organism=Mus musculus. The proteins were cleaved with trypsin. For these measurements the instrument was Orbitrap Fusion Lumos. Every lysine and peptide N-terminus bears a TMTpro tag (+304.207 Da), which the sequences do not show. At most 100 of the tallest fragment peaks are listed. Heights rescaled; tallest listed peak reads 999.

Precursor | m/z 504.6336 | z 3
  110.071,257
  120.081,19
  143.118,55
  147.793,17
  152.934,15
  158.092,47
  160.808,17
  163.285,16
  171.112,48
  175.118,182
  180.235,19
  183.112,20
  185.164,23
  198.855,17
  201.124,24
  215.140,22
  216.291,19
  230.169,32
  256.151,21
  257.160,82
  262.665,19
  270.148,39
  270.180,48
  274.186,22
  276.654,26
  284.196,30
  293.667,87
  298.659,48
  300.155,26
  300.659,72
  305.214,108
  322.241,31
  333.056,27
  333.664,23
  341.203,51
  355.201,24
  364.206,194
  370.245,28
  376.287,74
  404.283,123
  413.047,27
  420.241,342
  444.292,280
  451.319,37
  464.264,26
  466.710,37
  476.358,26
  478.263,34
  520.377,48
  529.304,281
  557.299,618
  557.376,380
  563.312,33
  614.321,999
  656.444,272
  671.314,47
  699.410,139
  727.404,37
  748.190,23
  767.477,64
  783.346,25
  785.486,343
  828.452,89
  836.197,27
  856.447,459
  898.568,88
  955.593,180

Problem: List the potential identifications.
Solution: DHGLEVLGLVR
Reliability: near certain, 99%

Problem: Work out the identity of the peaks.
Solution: 175.118 [y1], 274.186 [y2], 444.292 [y4], 557.376 [y5], 656.444 [y6], 785.486 [y7], 898.568 [y8], 955.593 [y9], 420.241 [b1], 557.299 [b2], 614.321 [b3], 727.404 [b4], 364.206 [b4 2+], 856.447 [b5], 478.263 [b6 2+], 563.312 [b8 2+], 158.092 [y1-NH3], 257.160 [y2-NH3], 370.245 [y3-NH3], 767.477 [y7-H2O], 270.148 [b2-H2O 2+], 298.659 [b3-H2O 2+], 355.201 [b4-H2O 2+], 529.304 [a2], 699.410 [a4], 828.452 [a5], 143.118 [int GL-CO], 171.112 [int GL], 270.180 [int VLG], 284.196 [int LGL], 300.155 [int GLE], 110.071 [imm H], 305.214 [tag ion]

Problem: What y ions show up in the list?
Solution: y1, y2, y4, y5, y6, y7, y8 and y9.

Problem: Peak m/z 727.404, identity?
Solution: m/z 727.404 is labelled b4, which refers to the first 4 residues (DHGL), charge 1+.